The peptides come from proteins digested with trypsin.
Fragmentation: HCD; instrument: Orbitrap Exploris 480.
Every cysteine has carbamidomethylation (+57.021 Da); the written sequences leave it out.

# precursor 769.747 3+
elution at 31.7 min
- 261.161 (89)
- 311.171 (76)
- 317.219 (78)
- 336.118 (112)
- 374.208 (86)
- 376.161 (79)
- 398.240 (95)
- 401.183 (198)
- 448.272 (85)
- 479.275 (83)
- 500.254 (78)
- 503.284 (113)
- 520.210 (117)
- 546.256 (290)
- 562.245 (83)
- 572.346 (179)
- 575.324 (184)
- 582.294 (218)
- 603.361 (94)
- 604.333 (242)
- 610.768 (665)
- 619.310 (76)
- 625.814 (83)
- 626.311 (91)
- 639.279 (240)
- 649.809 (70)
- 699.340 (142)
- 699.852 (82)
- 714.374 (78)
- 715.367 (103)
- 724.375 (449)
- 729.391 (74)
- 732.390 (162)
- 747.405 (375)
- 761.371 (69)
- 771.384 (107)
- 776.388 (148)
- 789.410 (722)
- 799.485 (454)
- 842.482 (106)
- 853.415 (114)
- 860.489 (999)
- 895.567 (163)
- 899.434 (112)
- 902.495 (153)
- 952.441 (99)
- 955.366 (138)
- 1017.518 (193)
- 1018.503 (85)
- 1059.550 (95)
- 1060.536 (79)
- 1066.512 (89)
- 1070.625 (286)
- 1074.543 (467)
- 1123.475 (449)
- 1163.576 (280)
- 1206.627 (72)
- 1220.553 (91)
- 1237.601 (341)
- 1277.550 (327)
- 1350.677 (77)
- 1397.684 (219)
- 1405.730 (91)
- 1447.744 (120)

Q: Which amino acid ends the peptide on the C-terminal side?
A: It is lysine (K).

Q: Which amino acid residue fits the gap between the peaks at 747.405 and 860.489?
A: They sit 113.084 apart, and that matches leucine or isoleucine (L/I) (residue mass 113.084).

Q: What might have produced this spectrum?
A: KQFETLIPLYGDLGQTGEVAK
How sure: 99%
Runners-up: none

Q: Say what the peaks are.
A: 317.22: y3, 336.12: YGD internal, 374.21: b6^2+, 479.28: b8^2+, 500.25: y10-H2O^2+, 503.28: y5, 546.26: PLYGD internal, 604.33: y6, 619.31: y12^2+, 714.37: y7-H2O, 715.37: y7-NH3, 724.38: y14^2+, 729.39: b6-H2O, 732.39: y7, 747.41: b6, 789.41: y8, 842.48: b7-H2O, 860.49: b7, 902.50: y9, 1017.52: y10, 1070.63: b9, 1074.54: y11, 1237.60: y12, 1350.68: y13, 1405.73: b12, 1447.74: y14
Likely interfering peptide: VPGGPNVRDDSGVFPGYTVPNVYDPMISK [z=4] - 311.17: b4, 575.32: y5, 853.42: y7, 1163.58: y10, 1397.68: b14